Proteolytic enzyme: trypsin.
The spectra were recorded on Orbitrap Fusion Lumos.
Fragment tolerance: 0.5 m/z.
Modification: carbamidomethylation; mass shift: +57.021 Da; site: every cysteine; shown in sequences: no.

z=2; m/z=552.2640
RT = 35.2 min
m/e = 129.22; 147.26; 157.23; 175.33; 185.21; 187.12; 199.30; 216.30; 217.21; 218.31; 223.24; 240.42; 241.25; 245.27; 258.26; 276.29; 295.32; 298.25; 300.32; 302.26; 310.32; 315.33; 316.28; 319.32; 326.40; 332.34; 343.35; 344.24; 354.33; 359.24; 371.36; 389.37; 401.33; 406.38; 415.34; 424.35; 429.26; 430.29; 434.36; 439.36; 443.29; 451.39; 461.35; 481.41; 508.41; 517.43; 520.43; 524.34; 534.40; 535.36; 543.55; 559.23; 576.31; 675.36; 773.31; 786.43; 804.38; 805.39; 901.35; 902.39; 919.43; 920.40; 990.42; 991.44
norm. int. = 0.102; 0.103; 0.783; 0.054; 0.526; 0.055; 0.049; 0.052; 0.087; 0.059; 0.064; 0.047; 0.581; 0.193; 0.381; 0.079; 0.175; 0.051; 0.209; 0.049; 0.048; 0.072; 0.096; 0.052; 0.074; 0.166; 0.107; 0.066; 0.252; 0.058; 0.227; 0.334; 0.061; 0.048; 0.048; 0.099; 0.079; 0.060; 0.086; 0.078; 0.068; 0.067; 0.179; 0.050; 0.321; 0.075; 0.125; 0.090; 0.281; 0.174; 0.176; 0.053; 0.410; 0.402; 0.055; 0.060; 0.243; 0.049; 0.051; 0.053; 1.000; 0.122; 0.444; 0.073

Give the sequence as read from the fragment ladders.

The precursor ion at m/z 552.2640 carries charge 2+, so its neutral mass is 1102.513 Da.

y series from the C-terminal end, starting value H2O + H+ (19.018):
y1 147.26: +128.24 = K/Q
y3 332.34: +185.08 = a gap (could be A + N, or G + K/Q, in either order)
y4 461.35: +129.01 = E
y5 576.31: +114.96 = D
y6 675.36: +99.05 = V
y7 804.38: +129.02 = E
y8 919.43: +115.05 = D
y9 990.42: +70.99 = A
Delta mass, final y ion to intact peptide (MH+): 113.10 = L/I

b series, N-terminal end first, starting from the mass of a proton (1.007):
b2 185.21: +184.20 = a gap (could be A + L/I, or P + S, in either order)
b3 300.32: +115.11 = D
b4 429.26: +128.94 = E

These singly charged ions give only part of the sequence: LADEVDE[gap 185.08](K/Q). I and L are not distinguished.

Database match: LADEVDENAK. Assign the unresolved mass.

185.08 Da is NA, whose residues add up to 185.080.
Its calculated mass is 1102.514 Da, and the precursor gives 1102.513.

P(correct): 99%
Peaks accounted for: 129.22 y1-H2O, 147.26 y1, 157.23 a2, 185.21 b2, 300.32 b3, 315.33 y3-NH3, 332.34 y3, 401.33 a4, 429.26 b4, 443.29 y4-H2O, 461.35 y4, 543.55 precursor-H2O^2, 559.23 y5-NH3, 576.31 y5, 675.36 y6, 786.43 y7-H2O, 804.38 y7, 805.39 y7 M+1, 901.35 y8-H2O, 902.39 y8-NH3, 919.43 y8, 920.40 y8 M+1, 990.42 y9, 991.44 y9 M+1